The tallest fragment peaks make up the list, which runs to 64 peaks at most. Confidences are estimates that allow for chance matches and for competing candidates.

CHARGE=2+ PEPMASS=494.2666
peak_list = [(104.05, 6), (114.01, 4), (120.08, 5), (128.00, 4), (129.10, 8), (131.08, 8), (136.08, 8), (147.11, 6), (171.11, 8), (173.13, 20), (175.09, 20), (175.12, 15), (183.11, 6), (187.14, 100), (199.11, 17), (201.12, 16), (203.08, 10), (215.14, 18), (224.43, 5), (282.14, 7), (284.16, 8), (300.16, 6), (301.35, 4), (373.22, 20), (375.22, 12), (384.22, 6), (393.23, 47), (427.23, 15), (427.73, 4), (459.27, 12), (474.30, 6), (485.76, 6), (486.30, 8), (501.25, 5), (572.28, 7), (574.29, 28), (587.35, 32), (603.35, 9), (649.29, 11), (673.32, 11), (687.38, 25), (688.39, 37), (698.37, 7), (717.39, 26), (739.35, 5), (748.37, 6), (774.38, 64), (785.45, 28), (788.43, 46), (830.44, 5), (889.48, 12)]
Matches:
  MAPTTIPTR: very strong
PTMs: none | Elemental formula: C42H74N12O13S | Mass error: -3.3 ppm | Matched intensity: 31% | Neutral mass: 986.519 Da | Order taken from the database: M1-A2, P7-T8
Peak labels: y1 = 175.12, y3 = 373.22, y4 = 486.30, y5 = 587.35, y6 = 688.39, y7 = 785.45, y7^2 = 393.23, b2 = 203.08, y7-18^2 = 384.22, a2 = 175.09, precursor-17^2 = 485.76, internal PTT-18 = 282.14, internal PTT = 300.16, immonium M = 104.05

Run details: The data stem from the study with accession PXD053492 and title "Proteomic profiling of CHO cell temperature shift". The sample material stems from Cricetulus griseus. Proteolysis was carried out with trypsin. Acquired on Orbitrap Eclipse with HCD.